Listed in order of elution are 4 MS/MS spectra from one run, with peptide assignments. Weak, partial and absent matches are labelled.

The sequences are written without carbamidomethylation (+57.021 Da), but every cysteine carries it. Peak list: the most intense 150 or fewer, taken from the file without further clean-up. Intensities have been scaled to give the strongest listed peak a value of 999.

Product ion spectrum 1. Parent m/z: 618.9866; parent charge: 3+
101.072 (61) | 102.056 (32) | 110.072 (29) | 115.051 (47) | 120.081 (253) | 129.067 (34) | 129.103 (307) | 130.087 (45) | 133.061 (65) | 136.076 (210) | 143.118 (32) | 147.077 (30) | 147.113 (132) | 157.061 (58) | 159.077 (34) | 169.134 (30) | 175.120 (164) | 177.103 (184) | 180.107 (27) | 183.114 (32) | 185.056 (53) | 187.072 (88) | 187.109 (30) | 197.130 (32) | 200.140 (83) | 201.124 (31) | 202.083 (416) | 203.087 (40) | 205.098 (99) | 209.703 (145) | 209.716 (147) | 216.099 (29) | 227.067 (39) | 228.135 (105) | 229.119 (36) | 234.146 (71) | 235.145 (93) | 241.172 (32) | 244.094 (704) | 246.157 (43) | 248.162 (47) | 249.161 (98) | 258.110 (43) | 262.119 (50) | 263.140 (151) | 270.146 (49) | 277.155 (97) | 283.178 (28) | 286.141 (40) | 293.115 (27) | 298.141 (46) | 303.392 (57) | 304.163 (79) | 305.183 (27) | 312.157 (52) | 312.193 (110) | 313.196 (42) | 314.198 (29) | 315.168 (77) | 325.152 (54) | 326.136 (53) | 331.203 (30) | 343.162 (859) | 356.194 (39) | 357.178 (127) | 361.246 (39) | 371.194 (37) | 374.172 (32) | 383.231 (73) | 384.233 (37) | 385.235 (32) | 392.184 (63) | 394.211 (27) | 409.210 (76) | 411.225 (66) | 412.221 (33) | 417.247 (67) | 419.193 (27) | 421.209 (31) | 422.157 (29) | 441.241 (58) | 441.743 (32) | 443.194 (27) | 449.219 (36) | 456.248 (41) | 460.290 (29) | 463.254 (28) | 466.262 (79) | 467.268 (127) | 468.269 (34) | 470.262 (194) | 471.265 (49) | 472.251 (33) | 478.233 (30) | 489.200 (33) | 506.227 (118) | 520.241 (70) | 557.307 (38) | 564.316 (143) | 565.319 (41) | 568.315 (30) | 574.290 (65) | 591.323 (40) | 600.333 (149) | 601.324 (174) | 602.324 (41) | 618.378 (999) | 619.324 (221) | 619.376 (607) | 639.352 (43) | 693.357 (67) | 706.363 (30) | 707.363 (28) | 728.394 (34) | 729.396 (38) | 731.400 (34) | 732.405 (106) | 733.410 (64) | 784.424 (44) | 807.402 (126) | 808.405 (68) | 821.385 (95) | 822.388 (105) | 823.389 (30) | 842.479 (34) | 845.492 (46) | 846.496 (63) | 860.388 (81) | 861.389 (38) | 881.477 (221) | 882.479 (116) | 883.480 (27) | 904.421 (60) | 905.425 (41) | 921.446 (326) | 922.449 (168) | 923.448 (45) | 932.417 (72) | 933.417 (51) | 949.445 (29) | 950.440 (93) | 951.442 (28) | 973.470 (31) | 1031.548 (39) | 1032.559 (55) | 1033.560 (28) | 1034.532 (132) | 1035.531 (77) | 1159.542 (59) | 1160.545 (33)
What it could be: {"YKEYEFIPGKEPPEK with an M+1 precursor": "65%"}
Interpreted peaks:
y1: 147.113
y3^2: 187.109
y4: 470.262
y7: 784.424
y8: 881.477
y8^2: 441.241
b3: 421.209
b6: 860.388
b7: 973.470
y1-H2O: 129.103
y1-NH3: 130.087
b7-H2O^2: 478.233
Imm-E: 102.056
Imm-F: 120.081
Imm-Y: 136.076
y8^2 13C: 441.743
y4 13C: 471.265
b6 13C: 861.389
y8 13C: 882.479
y8 13C2: 883.480

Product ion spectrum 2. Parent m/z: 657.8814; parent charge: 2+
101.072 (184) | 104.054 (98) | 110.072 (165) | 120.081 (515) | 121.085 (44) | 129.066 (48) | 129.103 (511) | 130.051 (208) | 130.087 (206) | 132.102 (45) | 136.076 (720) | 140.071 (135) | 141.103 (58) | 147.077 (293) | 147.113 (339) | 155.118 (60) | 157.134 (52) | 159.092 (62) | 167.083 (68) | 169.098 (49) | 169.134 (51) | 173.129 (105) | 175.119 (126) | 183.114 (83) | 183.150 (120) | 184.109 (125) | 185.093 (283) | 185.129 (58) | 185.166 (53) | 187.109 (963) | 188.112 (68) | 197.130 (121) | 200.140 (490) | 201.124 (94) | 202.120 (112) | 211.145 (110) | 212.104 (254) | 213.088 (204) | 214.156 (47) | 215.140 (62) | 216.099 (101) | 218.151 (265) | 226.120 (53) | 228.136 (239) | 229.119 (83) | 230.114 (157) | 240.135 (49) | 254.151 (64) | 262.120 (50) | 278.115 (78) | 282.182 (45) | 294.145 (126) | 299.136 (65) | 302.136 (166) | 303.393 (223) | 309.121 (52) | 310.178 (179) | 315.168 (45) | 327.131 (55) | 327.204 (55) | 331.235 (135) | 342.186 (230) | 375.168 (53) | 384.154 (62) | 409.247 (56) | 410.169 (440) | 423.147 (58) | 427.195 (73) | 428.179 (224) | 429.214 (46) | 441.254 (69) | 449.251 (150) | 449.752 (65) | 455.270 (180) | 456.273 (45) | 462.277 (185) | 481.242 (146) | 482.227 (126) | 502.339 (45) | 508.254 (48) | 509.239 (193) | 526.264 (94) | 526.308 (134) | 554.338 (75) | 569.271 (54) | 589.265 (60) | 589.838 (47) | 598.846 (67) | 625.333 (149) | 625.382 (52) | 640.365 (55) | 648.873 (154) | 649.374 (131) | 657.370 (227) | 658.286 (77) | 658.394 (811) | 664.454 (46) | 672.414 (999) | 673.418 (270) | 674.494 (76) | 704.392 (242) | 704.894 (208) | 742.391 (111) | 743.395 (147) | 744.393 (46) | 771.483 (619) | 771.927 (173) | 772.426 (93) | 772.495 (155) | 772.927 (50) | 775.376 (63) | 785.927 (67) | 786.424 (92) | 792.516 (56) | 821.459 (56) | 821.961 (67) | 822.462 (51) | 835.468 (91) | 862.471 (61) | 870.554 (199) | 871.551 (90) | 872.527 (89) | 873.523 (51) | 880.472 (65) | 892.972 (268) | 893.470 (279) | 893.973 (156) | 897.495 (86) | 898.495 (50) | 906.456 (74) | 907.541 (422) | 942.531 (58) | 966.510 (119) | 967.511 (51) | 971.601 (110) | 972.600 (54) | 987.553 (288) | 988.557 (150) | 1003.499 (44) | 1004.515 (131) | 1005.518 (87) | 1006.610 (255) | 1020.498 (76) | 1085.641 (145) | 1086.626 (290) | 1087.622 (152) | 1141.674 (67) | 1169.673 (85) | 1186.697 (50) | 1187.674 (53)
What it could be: {"QTNTVVPIMLAK": "99%"}
Cleavages seen: 10 of 11
From protein: LD36273p (sni, Q9W3H4)
Interpreted peaks:
y1: 147.113
y2: 218.151
y3: 331.235
y4: 462.277
y6: 672.414
y7: 771.483
y8: 870.554
y9: 971.601
y10: 1085.641
y11: 1186.697
b2: 230.114
y1-H2O: 129.103
y1-NH3: 130.087
y2-H2O: 200.140
y2-NH3: 201.124
y11-NH3: 1169.673
b2-H2O: 212.104
b2-NH3: 213.088
b3-NH3: 327.131
b4-H2O: 427.195
b4-NH3: 428.179
b5-H2O: 526.264
b6-H2O: 625.333
b8-H2O: 835.468
b9-H2O: 966.510
a1: 101.072
a2: 202.120
precursor-H2O^2: 648.873
internal-NTV: 315.168
internal-PIM: 342.186
internal-VPIM: 441.254
internal-PIML: 455.270
internal-PIMLA: 526.308
Imm-M: 104.054
internal-PIML 13C: 456.273
precursor-H2O^2 13C: 649.374
y6 13C: 673.418
y8 13C: 871.551
b9-H2O 13C: 967.511
y9 13C: 972.600

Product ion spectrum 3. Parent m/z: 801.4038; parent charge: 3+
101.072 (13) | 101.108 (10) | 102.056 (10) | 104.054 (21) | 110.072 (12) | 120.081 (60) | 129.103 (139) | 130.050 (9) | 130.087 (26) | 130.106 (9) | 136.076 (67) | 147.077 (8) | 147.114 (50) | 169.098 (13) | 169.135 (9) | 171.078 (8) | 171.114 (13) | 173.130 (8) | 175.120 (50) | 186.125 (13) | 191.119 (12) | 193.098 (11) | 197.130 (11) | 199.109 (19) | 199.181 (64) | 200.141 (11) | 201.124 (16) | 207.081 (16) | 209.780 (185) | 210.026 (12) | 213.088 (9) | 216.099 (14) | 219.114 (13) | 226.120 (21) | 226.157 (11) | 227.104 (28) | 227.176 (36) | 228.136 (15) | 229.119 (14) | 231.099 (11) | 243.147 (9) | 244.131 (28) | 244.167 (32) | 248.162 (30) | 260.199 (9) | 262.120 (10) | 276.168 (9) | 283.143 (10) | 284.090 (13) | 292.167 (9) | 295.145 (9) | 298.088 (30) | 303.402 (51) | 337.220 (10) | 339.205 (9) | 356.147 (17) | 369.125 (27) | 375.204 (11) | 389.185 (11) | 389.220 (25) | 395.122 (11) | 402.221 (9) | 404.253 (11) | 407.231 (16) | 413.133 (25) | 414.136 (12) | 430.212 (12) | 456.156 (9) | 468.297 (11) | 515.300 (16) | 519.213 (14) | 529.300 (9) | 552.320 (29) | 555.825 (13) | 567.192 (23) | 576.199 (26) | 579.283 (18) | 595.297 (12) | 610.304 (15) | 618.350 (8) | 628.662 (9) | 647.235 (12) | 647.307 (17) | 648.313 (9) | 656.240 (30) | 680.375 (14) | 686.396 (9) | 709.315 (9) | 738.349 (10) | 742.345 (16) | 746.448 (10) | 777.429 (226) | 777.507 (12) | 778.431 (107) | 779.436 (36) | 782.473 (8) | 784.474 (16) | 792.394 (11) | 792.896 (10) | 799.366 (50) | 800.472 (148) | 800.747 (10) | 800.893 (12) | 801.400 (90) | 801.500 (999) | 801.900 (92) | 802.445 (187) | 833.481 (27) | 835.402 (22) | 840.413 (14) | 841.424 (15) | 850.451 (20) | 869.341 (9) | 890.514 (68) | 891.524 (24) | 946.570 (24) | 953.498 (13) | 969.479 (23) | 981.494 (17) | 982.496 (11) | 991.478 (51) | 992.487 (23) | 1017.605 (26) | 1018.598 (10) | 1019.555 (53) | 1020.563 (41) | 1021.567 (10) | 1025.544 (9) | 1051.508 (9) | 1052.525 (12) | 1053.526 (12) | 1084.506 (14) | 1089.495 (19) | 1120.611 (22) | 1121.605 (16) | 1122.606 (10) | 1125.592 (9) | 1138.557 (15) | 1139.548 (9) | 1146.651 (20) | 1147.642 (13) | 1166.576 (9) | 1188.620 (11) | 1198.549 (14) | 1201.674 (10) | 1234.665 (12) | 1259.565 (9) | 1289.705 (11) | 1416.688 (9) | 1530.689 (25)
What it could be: {"DKLHENLMAN(+0.98)NTELPQYLTR with an M+1 precursor": "50%", "DKLHENLMANN(+0.98)TELPQYLTR with an M+1 precursor": "35%"}
From protein: Isoform A of V-type proton ATPase subunit C (Vha44, Q9V7N5-2)
Interpreted peaks (top candidate):
y1: 175.120
y2: 276.168
y4: 552.320
y5: 680.375
y6: 777.429
y6^2: 389.220
y7: 890.514
y8: 1019.555
y9: 1120.611
y10: 1234.665
b2: 244.131
b7: 850.451
b8: 981.494
b9: 1052.525
y3-H2O^2: 186.125
b2-H2O: 226.120
b2-NH3: 227.104
b3-H2O: 339.205
a8: 953.498
internal-PQY: 389.185
internal-NLMA: 430.212
Imm-Q: 101.072
Imm-K: 101.108
Imm-E: 102.056
Imm-M: 104.054
Imm-H: 110.072
Imm-Y: 136.076
y6 13C: 778.431
y6 13C2: 779.436
y7 13C: 891.524
b8 13C: 982.496
y8 13C: 1020.563
y8 13C2: 1021.567
b9 13C: 1053.526
y9 13C: 1121.605
y9 13C2: 1122.606

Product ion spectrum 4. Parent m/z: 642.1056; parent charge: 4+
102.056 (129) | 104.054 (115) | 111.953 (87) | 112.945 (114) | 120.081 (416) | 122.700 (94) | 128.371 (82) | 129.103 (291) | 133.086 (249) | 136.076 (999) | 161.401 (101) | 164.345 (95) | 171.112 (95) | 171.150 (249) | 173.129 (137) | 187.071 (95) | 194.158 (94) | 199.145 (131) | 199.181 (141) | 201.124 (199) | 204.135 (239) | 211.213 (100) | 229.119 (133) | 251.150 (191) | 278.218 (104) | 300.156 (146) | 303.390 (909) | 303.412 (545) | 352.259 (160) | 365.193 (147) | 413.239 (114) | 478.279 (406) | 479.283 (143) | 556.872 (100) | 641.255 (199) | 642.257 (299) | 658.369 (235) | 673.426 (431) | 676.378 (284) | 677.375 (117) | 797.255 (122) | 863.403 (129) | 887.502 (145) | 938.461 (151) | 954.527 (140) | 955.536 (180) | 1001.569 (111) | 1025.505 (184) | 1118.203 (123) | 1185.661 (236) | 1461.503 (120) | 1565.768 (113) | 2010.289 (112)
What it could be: {"HINLPTYGEIIQNAINKVLNDGK with an M+1 precursor": "90%"}
Cleavages seen: 8 of 22
From protein: Isocitric dehydrogenase subunit beta (Idh3b, Q9VD58)
Interpreted peaks:
y2: 204.135
y8: 887.502
y11: 1185.661
b2: 251.150
b3: 365.193
b4: 478.279
b6: 676.378
b9: 1025.505
y1-H2O: 129.103
b6-H2O: 658.369
internal-GEI: 300.156
internal-GEII: 413.239
Imm-E: 102.056
Imm-Y: 136.076
b4 13C: 479.283
b6 13C: 677.375

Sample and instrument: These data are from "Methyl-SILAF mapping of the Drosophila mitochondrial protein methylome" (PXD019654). Sample: Drosophila melanogaster. Proteins were cut into peptides with trypsin. Precursors were fragmented using HCD.